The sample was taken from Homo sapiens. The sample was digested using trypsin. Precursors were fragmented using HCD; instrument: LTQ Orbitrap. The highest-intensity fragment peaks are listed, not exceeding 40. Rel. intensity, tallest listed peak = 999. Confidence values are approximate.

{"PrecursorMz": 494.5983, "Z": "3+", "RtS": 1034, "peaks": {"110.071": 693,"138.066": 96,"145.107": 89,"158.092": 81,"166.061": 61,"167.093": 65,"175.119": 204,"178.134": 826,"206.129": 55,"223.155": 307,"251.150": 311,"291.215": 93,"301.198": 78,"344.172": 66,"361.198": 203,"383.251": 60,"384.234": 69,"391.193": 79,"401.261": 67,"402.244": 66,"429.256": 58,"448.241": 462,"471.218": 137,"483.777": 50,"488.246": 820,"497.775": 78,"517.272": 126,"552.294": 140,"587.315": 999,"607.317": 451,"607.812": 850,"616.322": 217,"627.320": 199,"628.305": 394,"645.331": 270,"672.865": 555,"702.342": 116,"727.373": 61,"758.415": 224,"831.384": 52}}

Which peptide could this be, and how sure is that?
HIQK(itraq4)EDVPSER
Estimated confidence: 0.99

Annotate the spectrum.
| m/z | ion |
|---|---|
| 110.071 | immonium H |
| 158.092 | y1-NH3 |
| 175.119 | y1 |
| 223.155 | a2 |
| 251.150 | b2 |
| 361.198 | b3-H2O |
| 384.234 | int K(itraq4)E-H2O |
| 391.193 | y3 |
| 401.261 | int QK(itraq4) |
| 402.244 | int K(itraq4)E |
| 448.241 | b6(2+) |
| 471.218 | y4-NH3 |
| 488.246 | y4 |
| 497.775 | b7(2+) |
| 517.272 | int K(itraq4)ED |
| 552.294 | y8(2+) |
| 587.315 | y5 |
| 607.317 | y9-H2O(2+) |
| 607.812 | y9-NH3(2+) |
| 616.322 | y9(2+) |
| 645.331 | b10-H2O(2+) |
| 672.865 | y10(2+) |
| 702.342 | y6 |
| 831.384 | y7 |

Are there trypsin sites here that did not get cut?
Cleavage did not occur after K4; the total is 1.

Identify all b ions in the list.
b2, b6 and b7.

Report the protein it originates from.
Alpha-S1-casein (CSN1S1, P02662, Bos taurus), residues 95 to 105.

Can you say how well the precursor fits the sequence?
The calculated value is m/z 494.5991, and the resulting error is -1.7 ppm.